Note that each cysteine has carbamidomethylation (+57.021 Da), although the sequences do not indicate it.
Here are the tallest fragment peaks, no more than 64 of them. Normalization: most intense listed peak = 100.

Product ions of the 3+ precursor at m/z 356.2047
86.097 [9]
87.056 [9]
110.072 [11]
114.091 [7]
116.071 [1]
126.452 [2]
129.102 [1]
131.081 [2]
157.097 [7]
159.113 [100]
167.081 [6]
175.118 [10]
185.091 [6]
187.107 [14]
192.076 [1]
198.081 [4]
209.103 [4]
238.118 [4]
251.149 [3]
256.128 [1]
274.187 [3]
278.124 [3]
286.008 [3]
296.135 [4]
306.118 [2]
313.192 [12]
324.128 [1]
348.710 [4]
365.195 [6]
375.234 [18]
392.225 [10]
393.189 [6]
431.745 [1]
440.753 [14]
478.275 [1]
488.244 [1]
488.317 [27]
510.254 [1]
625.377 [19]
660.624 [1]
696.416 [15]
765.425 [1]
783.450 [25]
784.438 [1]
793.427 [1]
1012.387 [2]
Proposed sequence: SVPSAHLTVR, almost certain, 99%
Modifications: none
Elemental formula: C46H79N15O14
Source protein: Calcineurin-like phosphoesterase domain-containing protein (SMACR_04475, A0A8S8ZWZ4)
Protein positions: 196-205
Organism: Sordaria macrospora
Residues the ladder does not order: S1-V2
Labelled peaks: imm L/I (86.097), imm H (110.072), int PS-CO (157.097), a2 (159.113), int PS-H2O (167.081), y1 (175.118), int PS (185.091), b2 (187.107), int AH (209.103), int PSA-H2O (238.118), int HL (251.149), int PSA (256.128), y2 (274.187), int SAH-H2O (278.124), int SAH (296.135), y5 2+ (313.192), y6 2+ (348.710), y3 (375.234), y7 2+ (392.225), int PSAH (393.189), y8-H2O 2+ (431.745), y8 2+ (440.753), y4 (488.317), y5 (625.377), y6 (696.416), a8 (765.425), y7 (783.450), b8 (793.427)

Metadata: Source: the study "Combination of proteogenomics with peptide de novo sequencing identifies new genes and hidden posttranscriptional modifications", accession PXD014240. This sample is of Sordaria macrospora origin. Experimental condition: strain: R19027 (wild type); genotype: wild type; genome: PRJNA391581; material: mycelium; time: 7 days; medium: BMM liquid medium; method: trypsin digestion, pH 8. Proteolysis was carried out with trypsin.